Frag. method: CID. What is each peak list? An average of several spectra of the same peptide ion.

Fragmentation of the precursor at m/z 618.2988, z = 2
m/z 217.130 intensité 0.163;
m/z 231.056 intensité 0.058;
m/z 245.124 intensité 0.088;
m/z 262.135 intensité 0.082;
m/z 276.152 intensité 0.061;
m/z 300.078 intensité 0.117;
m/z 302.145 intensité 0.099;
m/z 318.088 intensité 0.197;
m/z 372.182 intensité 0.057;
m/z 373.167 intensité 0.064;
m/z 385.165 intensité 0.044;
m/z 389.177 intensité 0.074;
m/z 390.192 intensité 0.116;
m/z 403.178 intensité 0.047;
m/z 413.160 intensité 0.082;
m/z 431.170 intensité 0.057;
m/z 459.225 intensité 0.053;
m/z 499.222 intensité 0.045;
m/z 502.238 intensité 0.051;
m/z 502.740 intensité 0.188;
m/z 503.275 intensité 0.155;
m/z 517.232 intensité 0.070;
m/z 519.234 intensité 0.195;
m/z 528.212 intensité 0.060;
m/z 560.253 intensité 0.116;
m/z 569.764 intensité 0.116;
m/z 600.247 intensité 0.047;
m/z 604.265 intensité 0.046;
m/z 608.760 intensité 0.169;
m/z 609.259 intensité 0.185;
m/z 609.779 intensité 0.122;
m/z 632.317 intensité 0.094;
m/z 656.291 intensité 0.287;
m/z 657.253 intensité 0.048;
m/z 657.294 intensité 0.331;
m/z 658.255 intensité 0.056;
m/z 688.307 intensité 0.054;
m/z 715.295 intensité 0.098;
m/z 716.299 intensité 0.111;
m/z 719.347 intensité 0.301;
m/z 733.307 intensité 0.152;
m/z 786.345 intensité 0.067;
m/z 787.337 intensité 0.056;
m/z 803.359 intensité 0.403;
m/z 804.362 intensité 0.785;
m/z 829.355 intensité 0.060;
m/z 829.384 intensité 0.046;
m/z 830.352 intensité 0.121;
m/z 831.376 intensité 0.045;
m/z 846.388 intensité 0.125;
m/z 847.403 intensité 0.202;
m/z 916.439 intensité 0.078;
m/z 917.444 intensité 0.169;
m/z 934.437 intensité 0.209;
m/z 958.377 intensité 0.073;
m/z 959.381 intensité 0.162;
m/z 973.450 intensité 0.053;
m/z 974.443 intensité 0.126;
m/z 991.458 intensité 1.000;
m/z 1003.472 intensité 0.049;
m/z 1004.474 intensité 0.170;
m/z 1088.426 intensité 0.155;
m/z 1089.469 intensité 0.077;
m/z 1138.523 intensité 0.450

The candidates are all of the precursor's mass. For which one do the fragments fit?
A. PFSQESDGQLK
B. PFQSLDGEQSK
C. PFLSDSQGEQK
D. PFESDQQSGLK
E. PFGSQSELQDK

E = PFGSQSELQDK. The b and y ions that match come to 5 for A, 6 for B, 6 for C, 5 for D and 19 for E.

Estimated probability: 99%
Peak labels: 217.130 -> a2; 245.124 -> b2; 262.135 -> y2; 302.145 -> b3; 372.182 -> y3-H2O; 373.167 -> y3-NH3; 389.177 -> b4; 390.192 -> y3; 499.222 -> b5-H2O; 503.275 -> y4; 517.232 -> b5; 569.764 -> y10²⁺; 604.265 -> b6; 609.779 -> p-NH3²⁺; 632.317 -> y5; 715.295 -> b7-H2O; 719.347 -> y6; 733.307 -> b7; 829.355 -> b8-NH3; 846.388 -> b8; 847.403 -> y7; 934.437 -> y8; 973.450 -> y9-H2O; 974.443 -> b9; 991.458 -> y9; 1089.469 -> b10; 1138.523 -> y10